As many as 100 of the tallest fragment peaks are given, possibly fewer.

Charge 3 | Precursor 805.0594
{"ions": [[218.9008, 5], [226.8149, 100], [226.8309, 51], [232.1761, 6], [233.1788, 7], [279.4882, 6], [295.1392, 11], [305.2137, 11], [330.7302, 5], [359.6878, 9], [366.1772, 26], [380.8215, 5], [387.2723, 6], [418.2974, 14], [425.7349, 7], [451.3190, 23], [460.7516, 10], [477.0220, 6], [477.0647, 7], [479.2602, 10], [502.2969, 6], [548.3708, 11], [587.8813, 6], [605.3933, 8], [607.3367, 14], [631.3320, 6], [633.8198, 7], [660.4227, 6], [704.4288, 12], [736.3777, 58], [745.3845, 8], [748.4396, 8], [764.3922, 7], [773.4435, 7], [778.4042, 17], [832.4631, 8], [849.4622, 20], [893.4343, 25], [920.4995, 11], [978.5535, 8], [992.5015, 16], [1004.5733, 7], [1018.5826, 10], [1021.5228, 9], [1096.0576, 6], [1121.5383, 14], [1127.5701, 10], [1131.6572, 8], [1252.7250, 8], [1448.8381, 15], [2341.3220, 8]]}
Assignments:
736.3777  b4
893.4343  y7
849.4622  b5
778.4042  y6
992.5015  y8
607.3367  b3
1121.5383  y9
305.2137  whole tag
920.4995  b6
502.2969  y4
387.2723  y3
Assignment: (tmtpro)-SNTELAENEEVDFEDVIR (99%)
Monoisotopic mass: 2412.1617 Da; Intensity explained: 29%; Bond coverage: 10 of 17; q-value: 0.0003

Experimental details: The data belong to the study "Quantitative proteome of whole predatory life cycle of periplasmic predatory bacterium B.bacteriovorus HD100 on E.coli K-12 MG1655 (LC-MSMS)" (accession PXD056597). The sample comes from Bdellovibrio bacteriovorus HD100. Recorded for this sample: strain: HD100 and K-12 MG1655; material: cell pellet; genotype: wild type; medium: Ca/HEPES buffer. Protein digestion was performed with trypsin. For these measurements the instrument was Orbitrap Fusion Lumos.